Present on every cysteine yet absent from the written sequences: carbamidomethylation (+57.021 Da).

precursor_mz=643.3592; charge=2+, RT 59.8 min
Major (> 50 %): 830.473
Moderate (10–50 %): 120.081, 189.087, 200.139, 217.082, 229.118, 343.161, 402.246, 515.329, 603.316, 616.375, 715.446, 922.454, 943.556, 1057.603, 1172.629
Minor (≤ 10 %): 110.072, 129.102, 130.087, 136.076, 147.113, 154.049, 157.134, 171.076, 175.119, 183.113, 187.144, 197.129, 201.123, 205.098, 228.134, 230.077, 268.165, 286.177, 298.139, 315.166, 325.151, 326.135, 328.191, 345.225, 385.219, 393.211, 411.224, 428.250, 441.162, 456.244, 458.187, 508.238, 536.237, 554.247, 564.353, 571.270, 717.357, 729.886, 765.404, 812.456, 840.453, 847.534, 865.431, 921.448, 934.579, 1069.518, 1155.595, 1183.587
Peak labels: y1 = 175.119, y3 = 345.225, y4 = 402.246, y5 = 515.329, y6 = 616.375, y7 = 715.446, y8 = 830.473, y9 = 943.556, y10 = 1057.603, y11 = 1172.629, b2 = 229.118, b3 = 343.161, b4 = 456.244, b5 = 571.270, y4-NH3 = 385.219, y8-H2O = 812.456, y11-NH3 = 1155.595, b3-H2O = 325.151, b3-NH3 = 326.135, b5-NH3 = 554.247, a2 = 201.123, a3 = 315.166, a4 = 428.250, internal NI-CO = 200.139, internal NI = 228.134, internal DN = 230.077, internal DNID = 458.187
Best hit: IDNIDVTIGGLR - 99%
Precursor mass error: +0.1 ppm
Measured neutral mass: 1284.704 Da
Residues the ladder does not order: G10-L11

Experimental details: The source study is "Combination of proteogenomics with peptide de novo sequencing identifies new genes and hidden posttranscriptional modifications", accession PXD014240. The biological material was derived from Sordaria macrospora. The digest was prepared with trypsin.